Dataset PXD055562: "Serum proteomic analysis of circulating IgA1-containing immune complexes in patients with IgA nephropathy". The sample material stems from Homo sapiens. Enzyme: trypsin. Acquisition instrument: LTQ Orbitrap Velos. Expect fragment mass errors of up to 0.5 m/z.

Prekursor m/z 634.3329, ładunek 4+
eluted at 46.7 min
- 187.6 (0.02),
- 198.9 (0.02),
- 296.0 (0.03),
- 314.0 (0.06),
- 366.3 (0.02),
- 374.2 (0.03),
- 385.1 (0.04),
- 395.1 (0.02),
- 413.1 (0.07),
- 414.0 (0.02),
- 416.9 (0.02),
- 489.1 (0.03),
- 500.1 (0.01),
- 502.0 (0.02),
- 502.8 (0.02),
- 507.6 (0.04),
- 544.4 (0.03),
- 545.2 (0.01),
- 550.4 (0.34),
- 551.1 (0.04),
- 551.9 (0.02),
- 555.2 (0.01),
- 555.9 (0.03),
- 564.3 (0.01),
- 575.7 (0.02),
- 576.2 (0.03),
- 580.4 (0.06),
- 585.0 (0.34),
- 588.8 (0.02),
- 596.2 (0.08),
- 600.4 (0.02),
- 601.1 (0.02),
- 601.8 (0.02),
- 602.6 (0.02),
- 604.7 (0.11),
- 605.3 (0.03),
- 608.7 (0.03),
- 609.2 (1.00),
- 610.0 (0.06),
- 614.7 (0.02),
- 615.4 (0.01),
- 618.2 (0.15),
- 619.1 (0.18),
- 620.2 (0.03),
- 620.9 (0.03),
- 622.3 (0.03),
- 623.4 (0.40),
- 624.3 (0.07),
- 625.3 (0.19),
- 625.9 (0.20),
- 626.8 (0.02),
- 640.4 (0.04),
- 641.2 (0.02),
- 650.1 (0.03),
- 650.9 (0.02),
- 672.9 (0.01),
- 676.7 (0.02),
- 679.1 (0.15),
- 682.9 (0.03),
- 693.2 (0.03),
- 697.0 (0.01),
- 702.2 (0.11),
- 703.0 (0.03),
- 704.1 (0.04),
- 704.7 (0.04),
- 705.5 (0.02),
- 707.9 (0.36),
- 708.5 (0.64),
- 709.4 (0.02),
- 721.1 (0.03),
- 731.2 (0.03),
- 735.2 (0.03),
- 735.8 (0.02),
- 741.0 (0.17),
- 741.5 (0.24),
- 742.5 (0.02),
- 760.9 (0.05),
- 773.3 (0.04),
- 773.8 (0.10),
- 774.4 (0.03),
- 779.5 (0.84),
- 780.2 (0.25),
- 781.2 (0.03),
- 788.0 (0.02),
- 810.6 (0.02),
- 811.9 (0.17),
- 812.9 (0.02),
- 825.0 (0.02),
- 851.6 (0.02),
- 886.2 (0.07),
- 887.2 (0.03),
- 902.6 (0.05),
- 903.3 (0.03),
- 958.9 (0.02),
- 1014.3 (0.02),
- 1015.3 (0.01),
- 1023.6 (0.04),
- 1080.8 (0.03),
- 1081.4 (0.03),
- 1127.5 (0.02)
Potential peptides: no peptide assigned